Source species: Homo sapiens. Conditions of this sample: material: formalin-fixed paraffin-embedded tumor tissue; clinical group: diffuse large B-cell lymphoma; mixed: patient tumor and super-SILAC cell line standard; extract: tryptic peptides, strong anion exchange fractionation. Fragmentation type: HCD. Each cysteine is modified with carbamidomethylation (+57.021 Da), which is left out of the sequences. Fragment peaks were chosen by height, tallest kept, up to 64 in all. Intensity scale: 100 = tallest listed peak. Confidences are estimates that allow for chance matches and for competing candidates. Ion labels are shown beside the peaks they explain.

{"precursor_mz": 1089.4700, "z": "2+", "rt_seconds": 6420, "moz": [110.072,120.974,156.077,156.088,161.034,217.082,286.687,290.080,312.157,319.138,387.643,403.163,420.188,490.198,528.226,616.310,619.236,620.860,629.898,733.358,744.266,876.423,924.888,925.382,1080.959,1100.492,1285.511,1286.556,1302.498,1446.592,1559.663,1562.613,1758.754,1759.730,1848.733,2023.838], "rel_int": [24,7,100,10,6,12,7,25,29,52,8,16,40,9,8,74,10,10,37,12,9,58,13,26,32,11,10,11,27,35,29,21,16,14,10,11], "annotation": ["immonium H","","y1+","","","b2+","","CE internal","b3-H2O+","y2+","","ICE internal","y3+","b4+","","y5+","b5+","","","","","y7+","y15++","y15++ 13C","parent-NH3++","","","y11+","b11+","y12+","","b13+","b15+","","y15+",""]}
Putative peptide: DTICELCGESHPYPVTYH
Confidence: 99%
Alternatives: none
Elemental formula: C94H136N24O32S2 | Theoretical neutral mass: 2176.9194 Da | Bond coverage: 11 of 17 | Source protein: E3 ubiquitin-protein ligase MYCBP2 (MYCBP2, O75592) | Location: 3238-3255 | Taxon: Homo sapiens